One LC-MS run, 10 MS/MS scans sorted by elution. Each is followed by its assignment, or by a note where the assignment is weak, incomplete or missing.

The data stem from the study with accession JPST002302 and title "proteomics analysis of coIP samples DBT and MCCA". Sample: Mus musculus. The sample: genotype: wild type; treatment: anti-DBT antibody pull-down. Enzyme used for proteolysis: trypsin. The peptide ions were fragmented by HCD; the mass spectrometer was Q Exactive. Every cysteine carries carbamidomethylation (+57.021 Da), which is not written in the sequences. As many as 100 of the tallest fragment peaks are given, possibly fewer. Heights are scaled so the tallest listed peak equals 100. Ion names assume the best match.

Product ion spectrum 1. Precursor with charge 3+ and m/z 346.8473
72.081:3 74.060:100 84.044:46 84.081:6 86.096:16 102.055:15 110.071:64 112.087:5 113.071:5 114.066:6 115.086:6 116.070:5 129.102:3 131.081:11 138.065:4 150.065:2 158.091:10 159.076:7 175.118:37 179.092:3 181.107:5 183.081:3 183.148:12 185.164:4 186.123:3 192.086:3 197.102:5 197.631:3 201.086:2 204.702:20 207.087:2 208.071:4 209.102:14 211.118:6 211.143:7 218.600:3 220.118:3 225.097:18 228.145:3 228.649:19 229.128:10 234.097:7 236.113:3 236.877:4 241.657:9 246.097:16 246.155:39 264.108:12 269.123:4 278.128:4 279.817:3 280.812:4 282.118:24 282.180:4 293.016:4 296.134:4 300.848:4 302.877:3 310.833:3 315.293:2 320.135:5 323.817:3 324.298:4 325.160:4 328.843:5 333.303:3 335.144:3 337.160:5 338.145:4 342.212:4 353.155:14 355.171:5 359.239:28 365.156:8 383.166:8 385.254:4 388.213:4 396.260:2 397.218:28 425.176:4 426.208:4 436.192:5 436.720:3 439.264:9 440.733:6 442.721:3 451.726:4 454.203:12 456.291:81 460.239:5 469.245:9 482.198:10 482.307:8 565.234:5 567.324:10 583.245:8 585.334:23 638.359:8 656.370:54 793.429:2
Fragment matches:
a1	74.060
y4	456.291
immonium H	110.071
y6	656.370
immonium E-H2O	84.044
y2	246.155
y1	175.118
y3	359.239
y7(2+)	397.218
int. GSH	282.118
y5	585.334
y4(2+)	228.649
int. SH	225.097
immonium L/I	86.096
immonium E	102.055
int. GSHA	353.155
int. HA	209.102
int. PL-CO	183.148
int. GSH-H2O	264.108
b5	454.203
a2	131.081
y2-NH3	229.128
y1-NH3	158.091
y5-H2O	567.324
y9(2+)	469.245
y4-NH3	439.264
y6-H2O	638.359
b4-H2O	365.156
b4	383.166
b6	583.245
int. PL	211.143
b2	159.076
y8(2+)	440.733
a4	355.171
int. HA-CO	181.107
b5-H2O	436.192
b6-H2O	565.234
int. SH-CO	197.102
immonium R-NH3	112.087
y9-H2O(2+)	460.239
int. HAE-H2O	320.135
int. HAE	338.145
y7-H2O(2+)	388.213
int. SHA	296.134
int. PLA	282.180
a5	426.208
y3-NH3	342.212
int. SHAE	425.176
y2-H2O	228.145
b4(2+)	192.086
b5-H2O(2+)	218.600
b4-H2O(2+)	183.081
y7	793.429
int. SH-H2O	207.087
int. AE	201.086
First choice: TGSHAEPLAR
How sure: firm, 99%
Other possibilities: none close
Modifications: none
Explained intensity: 80%
Stretches of unproven order: none

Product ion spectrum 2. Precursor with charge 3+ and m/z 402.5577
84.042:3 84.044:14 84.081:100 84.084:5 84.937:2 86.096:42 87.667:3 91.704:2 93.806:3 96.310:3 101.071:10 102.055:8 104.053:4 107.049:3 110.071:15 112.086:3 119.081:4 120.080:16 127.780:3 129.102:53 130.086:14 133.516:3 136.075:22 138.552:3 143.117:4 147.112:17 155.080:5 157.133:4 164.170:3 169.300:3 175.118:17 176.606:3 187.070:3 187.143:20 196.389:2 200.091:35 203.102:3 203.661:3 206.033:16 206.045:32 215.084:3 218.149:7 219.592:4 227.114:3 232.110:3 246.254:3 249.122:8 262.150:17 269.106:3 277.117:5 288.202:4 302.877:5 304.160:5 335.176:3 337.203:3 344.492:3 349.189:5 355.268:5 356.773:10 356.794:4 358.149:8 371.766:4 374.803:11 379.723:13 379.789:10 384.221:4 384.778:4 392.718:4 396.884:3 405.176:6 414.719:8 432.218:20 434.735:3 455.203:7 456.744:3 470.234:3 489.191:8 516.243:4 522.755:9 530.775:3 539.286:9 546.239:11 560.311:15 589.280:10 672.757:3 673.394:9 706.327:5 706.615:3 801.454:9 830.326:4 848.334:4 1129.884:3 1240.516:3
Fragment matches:
immonium K-NH3	84.081
immonium L/I	86.096
y3	432.218
y1	175.118
immonium F	120.080
y4	560.311
immonium E-H2O	84.044
immonium Q	101.071
y8(2+)	539.286
y6	801.454
y5	673.394
immonium E	102.055
y2	304.160
y6-NH3(2+)	392.718
b4-NH3	516.243
y8-NH3(2+)	530.775
precursor-NH3(3+)	396.884
y5(2+)	337.203
y7-H2O(2+)	456.744
immonium R-NH3	112.086
First choice: KFEQLKQER
How sure: firm, 99%
Other possibilities: none close
Modifications: none
Explained intensity: 36%
Stretches of unproven order: F2-E3

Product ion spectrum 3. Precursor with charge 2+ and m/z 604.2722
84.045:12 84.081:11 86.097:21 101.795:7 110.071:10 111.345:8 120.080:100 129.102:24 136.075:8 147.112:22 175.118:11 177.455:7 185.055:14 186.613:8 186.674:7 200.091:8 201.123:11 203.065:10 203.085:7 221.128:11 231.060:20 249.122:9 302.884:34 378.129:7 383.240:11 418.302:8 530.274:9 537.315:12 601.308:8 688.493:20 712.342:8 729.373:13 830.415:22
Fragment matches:
immonium F	120.080
y1-H2O	129.102
y1	147.112
y7	830.415
b2	231.060
y6	729.373
immonium Q-NH3	84.045
y5-CH4SO	537.315
immonium K-NH3	84.081
y3	383.240
int. FT-CO	221.128
a2	203.065
immonium H	110.071
y4	530.274
int. FT	249.122
y5	601.308
y6-NH3	712.342
b3	378.129
First choice: DDFTQAM(ox)HVK
How sure: firm, 99%
Other possibilities: none close
Modifications: oxidation on M7
Explained intensity: 64%
Stretches of unproven order: H8-V9

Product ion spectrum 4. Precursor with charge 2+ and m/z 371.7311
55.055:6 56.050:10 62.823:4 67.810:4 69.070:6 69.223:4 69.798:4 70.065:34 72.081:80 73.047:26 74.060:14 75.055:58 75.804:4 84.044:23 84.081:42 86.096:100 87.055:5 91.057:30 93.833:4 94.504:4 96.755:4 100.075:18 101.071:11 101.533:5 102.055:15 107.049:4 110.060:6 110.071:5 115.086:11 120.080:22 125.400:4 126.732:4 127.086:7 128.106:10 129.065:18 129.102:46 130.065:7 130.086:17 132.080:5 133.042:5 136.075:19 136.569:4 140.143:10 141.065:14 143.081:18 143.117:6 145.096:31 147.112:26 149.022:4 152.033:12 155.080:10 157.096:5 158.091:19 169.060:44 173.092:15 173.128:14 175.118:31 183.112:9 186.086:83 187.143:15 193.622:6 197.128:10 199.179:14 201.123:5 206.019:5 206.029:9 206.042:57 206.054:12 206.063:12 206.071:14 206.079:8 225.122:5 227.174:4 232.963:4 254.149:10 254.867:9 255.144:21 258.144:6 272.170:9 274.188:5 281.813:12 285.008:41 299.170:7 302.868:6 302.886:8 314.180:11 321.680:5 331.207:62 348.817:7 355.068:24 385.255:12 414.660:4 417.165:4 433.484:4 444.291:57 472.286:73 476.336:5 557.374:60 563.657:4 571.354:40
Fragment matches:
immonium L/I	86.096
b2	186.086
immonium V	72.081
y3	331.207
y5	557.374
y4	444.291
b2-NH3	169.060
y1	175.118
immonium Q-NH3	84.044
a2	158.091
y3-NH3	314.180
immonium Q	101.071
b3	299.170
y2	274.188
First choice: GQLIGVR
How sure: good, 95%
Other possibilities: none close
Modifications: none
Explained intensity: 34%
Stretches of unproven order: G1-Q2

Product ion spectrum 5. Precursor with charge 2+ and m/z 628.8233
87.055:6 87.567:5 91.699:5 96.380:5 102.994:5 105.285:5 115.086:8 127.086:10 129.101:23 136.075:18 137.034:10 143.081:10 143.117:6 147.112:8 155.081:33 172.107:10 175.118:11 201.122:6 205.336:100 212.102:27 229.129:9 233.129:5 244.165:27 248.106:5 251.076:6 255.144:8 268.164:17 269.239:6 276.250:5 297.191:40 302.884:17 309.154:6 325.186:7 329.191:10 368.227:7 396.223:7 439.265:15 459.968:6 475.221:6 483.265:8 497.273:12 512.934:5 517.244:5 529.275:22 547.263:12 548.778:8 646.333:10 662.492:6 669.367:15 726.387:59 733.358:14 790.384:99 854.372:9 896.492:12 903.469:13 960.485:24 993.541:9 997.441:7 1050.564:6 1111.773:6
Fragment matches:
y8	790.384
y8-CH4SO	726.387
int. GPG	212.102
y10	960.485
y11(2+)	529.275
int. PGL	268.164
y7-CH4SO	669.367
y7	733.358
y9	903.469
y11-CH4SO(2+)	497.273
y10-CH4SO	896.492
y5	547.263
y1	175.118
b2	143.081
a3	172.107
y6	646.333
y3	329.191
y11-CH4SO	993.541
y2-NH3	255.144
a2	115.086
y12-H2O(2+)	548.778
y5-CH4SO	483.265
int. GPGL	325.186
y12-CH4SO	1050.564
First choice: AAGPGLGSVAM(ox)GPR
How sure: firm, 99%
Other possibilities: none close
Modifications: oxidation on M11
Explained intensity: 49%
Stretches of unproven order: A10-M11, G12-P13

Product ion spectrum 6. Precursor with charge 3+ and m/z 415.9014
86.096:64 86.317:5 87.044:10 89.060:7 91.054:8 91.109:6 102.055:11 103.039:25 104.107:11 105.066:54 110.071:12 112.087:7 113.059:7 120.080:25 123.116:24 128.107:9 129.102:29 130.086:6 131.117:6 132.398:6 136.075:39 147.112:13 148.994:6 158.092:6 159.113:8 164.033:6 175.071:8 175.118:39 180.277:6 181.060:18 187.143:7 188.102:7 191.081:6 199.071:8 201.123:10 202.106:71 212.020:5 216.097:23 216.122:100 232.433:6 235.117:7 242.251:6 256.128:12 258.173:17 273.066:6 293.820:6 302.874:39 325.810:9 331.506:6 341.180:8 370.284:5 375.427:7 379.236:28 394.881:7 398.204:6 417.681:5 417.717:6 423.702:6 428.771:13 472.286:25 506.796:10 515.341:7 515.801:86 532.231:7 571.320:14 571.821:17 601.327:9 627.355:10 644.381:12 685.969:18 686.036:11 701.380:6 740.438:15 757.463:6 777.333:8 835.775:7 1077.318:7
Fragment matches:
y9(2+)	515.801
immonium L/I	86.096
y1	175.118
y6(2+)	379.236
y8(2+)	472.286
b2	216.097
y10-NH3(2+)+i	571.821
y4(2+)	258.173
y6-NH3	740.438
y10-NH3(2+)	571.320
y7(2+)	428.771
y5	644.381
immonium E	102.055
y5-NH3	627.355
y9-H2O(2+)	506.796
b2-NH3	199.071
y4	515.341
immonium R-NH3	112.087
a2	188.102
y6	757.463
y1-NH3	158.092
First choice: SQSSVLEAIRR
How sure: firm, 99%
Other possibilities: none close
Modifications: none
Explained intensity: 36%
Stretches of unproven order: S1-Q2, A8-R10

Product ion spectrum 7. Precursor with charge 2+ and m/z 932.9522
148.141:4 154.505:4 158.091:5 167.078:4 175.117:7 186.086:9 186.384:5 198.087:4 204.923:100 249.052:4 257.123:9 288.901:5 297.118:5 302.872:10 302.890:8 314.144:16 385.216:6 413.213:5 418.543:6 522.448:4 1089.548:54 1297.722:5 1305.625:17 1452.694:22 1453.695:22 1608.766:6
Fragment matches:
y11	1089.548
y14	1452.694
y14+i	1453.695
y13	1305.625
b4	314.144
b3	257.123
b2	186.086
y1	175.117
a5	385.216
y16	1608.766
b5	413.213
a2	158.091
b4-NH3	297.118
First choice: NAAGVFSEPSESTGAITAR
How sure: good, 90%
Other possibilities: none close
Modifications: none
Explained intensity: 53%
Stretches of unproven order: N1-A2, S7-E8, P9-A18

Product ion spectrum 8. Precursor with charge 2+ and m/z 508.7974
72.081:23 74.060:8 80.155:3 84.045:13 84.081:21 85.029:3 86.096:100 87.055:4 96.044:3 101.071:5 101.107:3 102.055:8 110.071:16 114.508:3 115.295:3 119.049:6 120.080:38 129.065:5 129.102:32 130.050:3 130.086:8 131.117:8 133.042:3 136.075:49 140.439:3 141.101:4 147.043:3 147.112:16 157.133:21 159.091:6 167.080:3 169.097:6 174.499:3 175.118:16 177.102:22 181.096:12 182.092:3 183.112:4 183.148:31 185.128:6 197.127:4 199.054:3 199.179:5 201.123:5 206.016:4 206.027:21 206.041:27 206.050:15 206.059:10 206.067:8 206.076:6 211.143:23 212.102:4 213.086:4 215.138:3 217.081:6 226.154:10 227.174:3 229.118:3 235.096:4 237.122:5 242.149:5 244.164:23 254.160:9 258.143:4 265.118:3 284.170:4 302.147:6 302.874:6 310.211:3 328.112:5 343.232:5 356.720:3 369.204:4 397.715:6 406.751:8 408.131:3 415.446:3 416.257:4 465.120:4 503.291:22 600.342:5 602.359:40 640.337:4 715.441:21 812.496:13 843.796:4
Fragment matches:
immonium L/I	86.096
y5	602.359
immonium F	120.080
immonium V	72.081
y4	503.291
a2	177.102
y6	715.441
y1	175.118
immonium Q-NH3	84.045
y7	812.496
y7(2+)	406.751
immonium T	74.060
b3	302.147
immonium Q	101.071
int. PLV	310.211
First choice: GFPLVTVQR
How sure: fair, 70%
Other possibilities: none close

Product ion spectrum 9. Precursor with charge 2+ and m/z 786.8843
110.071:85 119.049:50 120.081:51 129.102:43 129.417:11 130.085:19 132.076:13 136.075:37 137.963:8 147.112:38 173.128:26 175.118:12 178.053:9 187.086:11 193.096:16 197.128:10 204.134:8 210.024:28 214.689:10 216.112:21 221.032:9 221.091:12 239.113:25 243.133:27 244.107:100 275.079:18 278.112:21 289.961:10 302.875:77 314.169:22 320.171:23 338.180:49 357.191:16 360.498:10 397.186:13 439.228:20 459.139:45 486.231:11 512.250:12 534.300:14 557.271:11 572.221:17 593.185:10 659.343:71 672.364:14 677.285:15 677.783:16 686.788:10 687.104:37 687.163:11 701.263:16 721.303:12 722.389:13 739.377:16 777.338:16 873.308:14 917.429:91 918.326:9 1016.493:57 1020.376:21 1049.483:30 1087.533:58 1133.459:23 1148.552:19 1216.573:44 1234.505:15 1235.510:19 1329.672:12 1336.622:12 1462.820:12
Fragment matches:
b2	244.107
y8	917.429
y6	659.343
y10	1087.533
y9	1016.493
y11	1216.573
int. LEA	314.169
a2	216.112
b3	357.191
y1	175.118
y12	1329.672
b4	486.231
b5	557.271
First choice: GWLEAVEEPTQTGR
How sure: firm, 99%
Other possibilities: none close
Modifications: none
Explained intensity: 30%
Stretches of unproven order: G1-W2, P9-G13

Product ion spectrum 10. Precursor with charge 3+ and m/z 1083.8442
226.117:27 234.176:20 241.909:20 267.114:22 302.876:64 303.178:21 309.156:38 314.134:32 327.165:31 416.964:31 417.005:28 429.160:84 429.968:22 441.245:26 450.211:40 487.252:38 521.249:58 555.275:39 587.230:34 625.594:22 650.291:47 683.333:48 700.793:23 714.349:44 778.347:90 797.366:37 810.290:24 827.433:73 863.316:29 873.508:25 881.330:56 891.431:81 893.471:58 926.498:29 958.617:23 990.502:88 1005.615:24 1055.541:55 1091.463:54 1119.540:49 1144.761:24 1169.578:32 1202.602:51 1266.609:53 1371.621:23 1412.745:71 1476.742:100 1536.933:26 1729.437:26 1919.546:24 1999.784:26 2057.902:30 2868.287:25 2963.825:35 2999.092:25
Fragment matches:
y12	1476.742
y6	778.347
y8	990.502
int. PTDD	429.160
y7	891.431
y7-CH4SO	827.433
y12-CH4SO	1412.745
y4	521.249
b8	881.330
y9-CH4SO	1055.541
b10	1091.463
y10	1266.609
y10-CH4SO	1202.602
y9	1119.540
y5	650.291
y6-CH4SO	714.349
y3	450.211
int. PAGTLD	555.275
int. PLFE	487.252
int. PTDDSA	587.230
int. PTD	314.134
int. PAGT	327.165
b8-H2O	863.316
y8-CH4SO	926.498
int. PAG	226.117
b7	810.290
a2	267.114
y2	303.178
First choice: MYPTDDSAPLPAGTLDQPLFEVIQEAM(ox)QR
How sure: good, 90%
Other possibilities: none close
Modifications: oxidation on M27
Explained intensity: 64%
Stretches of unproven order: M1-S7, P9-L10, P11-Q17, P18-L19, Q28-R29